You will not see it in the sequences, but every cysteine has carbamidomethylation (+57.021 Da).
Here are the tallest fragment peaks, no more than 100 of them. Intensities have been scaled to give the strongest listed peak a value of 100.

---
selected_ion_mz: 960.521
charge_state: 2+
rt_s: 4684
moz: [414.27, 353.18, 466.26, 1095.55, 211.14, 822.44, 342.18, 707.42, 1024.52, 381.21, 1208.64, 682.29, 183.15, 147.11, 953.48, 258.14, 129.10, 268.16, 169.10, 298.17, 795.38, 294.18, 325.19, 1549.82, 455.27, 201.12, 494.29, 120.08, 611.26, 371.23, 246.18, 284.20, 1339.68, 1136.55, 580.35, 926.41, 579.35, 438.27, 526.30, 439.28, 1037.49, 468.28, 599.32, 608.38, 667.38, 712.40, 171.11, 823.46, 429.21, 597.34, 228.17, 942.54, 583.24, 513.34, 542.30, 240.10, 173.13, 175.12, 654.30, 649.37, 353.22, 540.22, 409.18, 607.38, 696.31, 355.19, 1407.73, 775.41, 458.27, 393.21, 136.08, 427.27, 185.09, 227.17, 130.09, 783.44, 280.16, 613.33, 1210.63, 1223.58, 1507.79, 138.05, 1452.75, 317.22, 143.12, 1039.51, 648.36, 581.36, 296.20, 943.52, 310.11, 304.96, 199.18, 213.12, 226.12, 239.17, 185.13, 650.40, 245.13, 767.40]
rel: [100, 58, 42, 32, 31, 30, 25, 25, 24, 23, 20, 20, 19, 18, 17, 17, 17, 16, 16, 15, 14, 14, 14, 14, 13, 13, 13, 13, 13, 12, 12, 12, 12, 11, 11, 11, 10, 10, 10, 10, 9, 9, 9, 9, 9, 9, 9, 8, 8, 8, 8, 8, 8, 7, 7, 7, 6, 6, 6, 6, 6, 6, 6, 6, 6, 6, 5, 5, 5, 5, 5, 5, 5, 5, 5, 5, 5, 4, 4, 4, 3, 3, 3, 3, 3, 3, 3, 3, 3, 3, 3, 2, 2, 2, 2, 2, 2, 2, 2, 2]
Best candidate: LGISPLMLAAMN(+0.98)GHVPAVK 99%
PTMs: deamidation on N12 | Molecular formula: C86H146N22O23S2 | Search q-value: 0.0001
Matched peaks:
| m/z | ion |
|---|---|
| 414.27 | y4 |
| 1095.55 | y11 |
| 822.44 | y8 |
| 342.18 | PLM internal |
| 707.42 | y7 |
| 1024.52 | y10 |
| 1208.64 | y12 |
| 147.11 | y1 |
| 953.48 | y9 |
| 258.14 | GIS internal |
| 129.10 | y1-H2O |
| 268.16 | VPA internal |
| 298.17 | ISP internal |
| 1549.82 | y15 |
| 455.27 | PLML internal |
| 371.23 | b4 |
| 246.18 | y2 |
| 284.20 | b3 |
| 1339.68 | y13 |
| 526.30 | PLMLA internal |
| 468.28 | b5 |
| 712.40 | b7 |
| 171.11 | b2 |
| 597.34 | PLMLAA internal |
| 228.17 | y2-H2O |
| 513.34 | y5 |
| 353.22 | b4-H2O |
| 409.18 | N(+0.98)GHV internal |
| 775.41 | y15(2+) |
| 130.09 | y1-NH3 |
| 280.16 | ISP-H2O internal |
| 1452.75 | y14 |
| 317.22 | y3 |
| 143.12 | a2 |
| 581.36 | b6 |
| 310.11 | N(+0.98)GH internal |
| 650.40 | y6 |

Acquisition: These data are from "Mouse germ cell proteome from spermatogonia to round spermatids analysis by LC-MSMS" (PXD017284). The sample material stems from Mus musculus. Experimental condition: material: male germ cells; fraction: fraction 5. The proteins had been digested by trypsin. MS/MS on Q Exactive HF, fragmentation by HCD.